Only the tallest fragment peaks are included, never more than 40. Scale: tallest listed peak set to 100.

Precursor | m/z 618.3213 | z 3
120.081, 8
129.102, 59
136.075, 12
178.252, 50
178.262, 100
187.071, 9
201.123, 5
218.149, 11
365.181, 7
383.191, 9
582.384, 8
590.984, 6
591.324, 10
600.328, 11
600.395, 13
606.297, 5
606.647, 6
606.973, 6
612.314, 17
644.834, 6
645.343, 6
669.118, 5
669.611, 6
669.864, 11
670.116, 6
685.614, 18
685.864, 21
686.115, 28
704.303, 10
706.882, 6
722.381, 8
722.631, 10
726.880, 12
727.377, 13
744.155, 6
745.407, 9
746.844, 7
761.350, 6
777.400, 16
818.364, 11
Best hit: EGLTFQM[Oxidation]KKNAEELKA
How sure: 90%
Theoretical neutral mass: 1851.9400 Da
Error: +1.1 ppm
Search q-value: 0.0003
Peak identities:
120.081	imm(F)
187.071	b2
201.123	y2-NH3
218.149	y2
383.191	b4-H2O
612.314	parent-H2O^3
644.834	y11-NH3^2
726.880	y12^2
727.377	y12^2+i
745.407	y13-CH4SO^2
777.400	y13^2

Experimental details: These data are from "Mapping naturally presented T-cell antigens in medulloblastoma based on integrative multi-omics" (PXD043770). Sample organism: Homo sapiens. Experimental condition: material: brain tumor tissue; clinical group: medulloblastoma; extract: HLA class II immunoprecipitation (Tü39 and L243). Was there a digestion step? No, the peptides were measured without protease treatment. Instrument = Orbitrap Fusion Lumos; fragmentation = HCD.